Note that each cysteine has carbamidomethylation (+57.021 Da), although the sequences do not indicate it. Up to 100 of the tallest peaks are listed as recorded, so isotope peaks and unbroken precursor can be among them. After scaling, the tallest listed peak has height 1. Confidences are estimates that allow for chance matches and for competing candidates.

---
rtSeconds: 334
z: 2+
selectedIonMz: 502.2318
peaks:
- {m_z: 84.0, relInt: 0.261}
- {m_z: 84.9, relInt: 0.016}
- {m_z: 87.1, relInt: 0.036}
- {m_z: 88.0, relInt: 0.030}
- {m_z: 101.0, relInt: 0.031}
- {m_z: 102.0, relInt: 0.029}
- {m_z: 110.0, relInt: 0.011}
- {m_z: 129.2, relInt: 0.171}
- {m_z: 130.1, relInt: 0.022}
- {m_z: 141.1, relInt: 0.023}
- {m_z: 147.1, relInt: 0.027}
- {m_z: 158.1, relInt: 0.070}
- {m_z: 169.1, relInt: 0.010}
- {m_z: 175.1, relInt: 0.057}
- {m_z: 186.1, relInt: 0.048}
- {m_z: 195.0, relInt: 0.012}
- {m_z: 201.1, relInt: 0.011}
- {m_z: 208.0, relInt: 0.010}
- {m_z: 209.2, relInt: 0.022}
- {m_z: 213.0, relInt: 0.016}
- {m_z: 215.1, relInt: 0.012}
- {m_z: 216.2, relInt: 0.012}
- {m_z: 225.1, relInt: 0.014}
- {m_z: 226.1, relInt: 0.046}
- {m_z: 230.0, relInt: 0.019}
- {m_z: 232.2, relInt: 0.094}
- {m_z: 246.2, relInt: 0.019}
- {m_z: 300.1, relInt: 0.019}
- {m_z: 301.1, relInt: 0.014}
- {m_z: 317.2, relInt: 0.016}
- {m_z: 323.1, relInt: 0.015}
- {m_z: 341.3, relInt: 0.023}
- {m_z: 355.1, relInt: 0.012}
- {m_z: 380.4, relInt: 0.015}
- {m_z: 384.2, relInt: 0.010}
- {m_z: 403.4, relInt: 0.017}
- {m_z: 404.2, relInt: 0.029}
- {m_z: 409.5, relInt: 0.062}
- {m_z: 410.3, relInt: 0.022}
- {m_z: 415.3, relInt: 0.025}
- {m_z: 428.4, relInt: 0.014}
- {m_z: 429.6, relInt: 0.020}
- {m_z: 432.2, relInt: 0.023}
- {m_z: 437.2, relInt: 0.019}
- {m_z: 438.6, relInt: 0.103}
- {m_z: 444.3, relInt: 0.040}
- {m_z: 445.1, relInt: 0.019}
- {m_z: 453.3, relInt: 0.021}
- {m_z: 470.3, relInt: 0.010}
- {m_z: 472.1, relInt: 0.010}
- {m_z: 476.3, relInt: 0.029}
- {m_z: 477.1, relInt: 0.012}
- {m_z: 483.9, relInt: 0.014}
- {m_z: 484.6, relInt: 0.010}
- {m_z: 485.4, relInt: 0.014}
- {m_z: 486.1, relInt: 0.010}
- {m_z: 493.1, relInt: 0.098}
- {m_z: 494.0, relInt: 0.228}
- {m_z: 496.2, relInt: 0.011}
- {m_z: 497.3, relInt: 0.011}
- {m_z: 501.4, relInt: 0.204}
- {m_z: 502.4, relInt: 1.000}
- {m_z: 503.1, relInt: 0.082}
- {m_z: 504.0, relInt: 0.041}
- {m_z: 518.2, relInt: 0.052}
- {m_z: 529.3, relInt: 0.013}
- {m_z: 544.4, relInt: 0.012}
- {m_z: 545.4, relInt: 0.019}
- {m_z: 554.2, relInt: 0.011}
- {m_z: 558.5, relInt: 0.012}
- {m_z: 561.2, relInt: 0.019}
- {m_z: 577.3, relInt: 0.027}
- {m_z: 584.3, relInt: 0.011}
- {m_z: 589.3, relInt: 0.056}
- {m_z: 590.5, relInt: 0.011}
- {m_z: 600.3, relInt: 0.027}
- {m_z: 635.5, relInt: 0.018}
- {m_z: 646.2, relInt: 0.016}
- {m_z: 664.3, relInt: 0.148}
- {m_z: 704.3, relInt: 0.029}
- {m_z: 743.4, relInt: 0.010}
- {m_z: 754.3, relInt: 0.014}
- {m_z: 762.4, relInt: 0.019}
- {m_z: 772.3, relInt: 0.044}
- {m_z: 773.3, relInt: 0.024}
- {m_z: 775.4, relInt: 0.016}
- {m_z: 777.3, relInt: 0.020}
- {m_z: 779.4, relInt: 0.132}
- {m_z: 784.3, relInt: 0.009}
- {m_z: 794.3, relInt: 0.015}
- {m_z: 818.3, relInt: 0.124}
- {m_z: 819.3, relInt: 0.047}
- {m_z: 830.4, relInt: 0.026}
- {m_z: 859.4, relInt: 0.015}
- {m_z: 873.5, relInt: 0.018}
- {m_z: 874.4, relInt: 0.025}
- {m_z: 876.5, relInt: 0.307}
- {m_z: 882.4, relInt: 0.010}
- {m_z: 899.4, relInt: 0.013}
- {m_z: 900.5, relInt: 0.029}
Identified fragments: prec-NH3^2 (494.0), y8 (818.3), prec-H2O^2 (493.1), y1 (175.1), y6 (589.3), y5 (518.2), b2 (186.1), y8 isotope (819.3), a1 (87.1), y4 (404.2), y7 (704.3), b6 (600.3), y2 (246.2), y3 (317.2), y6 isotope (590.5), b5 (486.1), b2-NH3 (169.1)
Putative peptide: NANDANSAAR (near certain, 99%)
PTMs: none; Formula: C37H62N16O17; Protein match: Dual E2 ubiquitin-conjugating enzyme/E3 ubiquitin-protein ligase BIRC6 (BIRC6, Q9NR09); Position in protein: 4565-4574; Species: Homo sapiens; Measured neutral mass: 1002.449 Da

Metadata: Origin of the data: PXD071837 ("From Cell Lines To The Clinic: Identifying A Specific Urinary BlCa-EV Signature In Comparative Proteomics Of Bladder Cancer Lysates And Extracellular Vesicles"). Sample: Homo sapiens. Proteins were proteolysed with trypsin. The measurements used Orbitrap Eclipse as the mass spectrometer and HCD for fragmentation. The fragment scans are low resolution (about ±0.5 m/z).